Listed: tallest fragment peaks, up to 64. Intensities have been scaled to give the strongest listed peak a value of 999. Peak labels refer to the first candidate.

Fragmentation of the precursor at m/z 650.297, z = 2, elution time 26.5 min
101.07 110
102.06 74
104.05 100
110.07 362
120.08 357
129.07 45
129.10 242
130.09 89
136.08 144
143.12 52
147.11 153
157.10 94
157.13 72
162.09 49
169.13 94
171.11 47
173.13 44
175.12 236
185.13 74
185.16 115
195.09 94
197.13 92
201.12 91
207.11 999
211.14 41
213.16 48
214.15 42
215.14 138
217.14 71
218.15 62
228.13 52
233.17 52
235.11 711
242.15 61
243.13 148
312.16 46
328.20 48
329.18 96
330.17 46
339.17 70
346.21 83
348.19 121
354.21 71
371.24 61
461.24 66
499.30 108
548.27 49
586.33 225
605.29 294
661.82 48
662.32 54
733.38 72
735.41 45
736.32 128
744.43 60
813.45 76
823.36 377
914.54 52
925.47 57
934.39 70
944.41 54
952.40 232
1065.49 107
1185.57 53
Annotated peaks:
* 147.11 = y1
* 218.15 = y2
* 346.21 = y3
* 461.24 = y4
* 548.27 = y5
* 605.29 = y6
* 823.36 = y8
* 952.40 = y9
* 1065.49 = y10
* 235.11 = b2
* 348.19 = b3
* 129.10 = y1-H2O
* 130.09 = y1-NH3
* 201.12 = y2-NH3
* 328.20 = y3-H2O
* 329.18 = y3-NH3
* 934.39 = y9-H2O
* 207.11 = a2
* 215.14 = int(LE-CO)
* 243.13 = int(LE)
* 101.07 = imm(Q)
* 102.06 = imm(E)
* 104.05 = imm(M)
* 120.08 = imm(F)
ID: SFLESMGSDQAK (prob. 99%)
Chemical formula: C54H86N14O21S | Intensity explained: 59% | Backbone bonds with an ion: 9 of 11 | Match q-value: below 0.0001 | Measured neutral mass: 1298.579 Da | Order not fixed by the main ion series: S1-F2, S5-M6

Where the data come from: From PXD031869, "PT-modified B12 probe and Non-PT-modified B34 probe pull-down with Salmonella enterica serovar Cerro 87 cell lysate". The sample analysed here came from Salmonella enterica subsp. enterica serovar Cerro. Recorded for this sample: strain: Cerro 87; material: cell lysate pull-down; medium: LB; treatment: PT-modified DNA probe B12 pull-down. Peptides were generated by digestion with trypsin. Instrument = Q Exactive.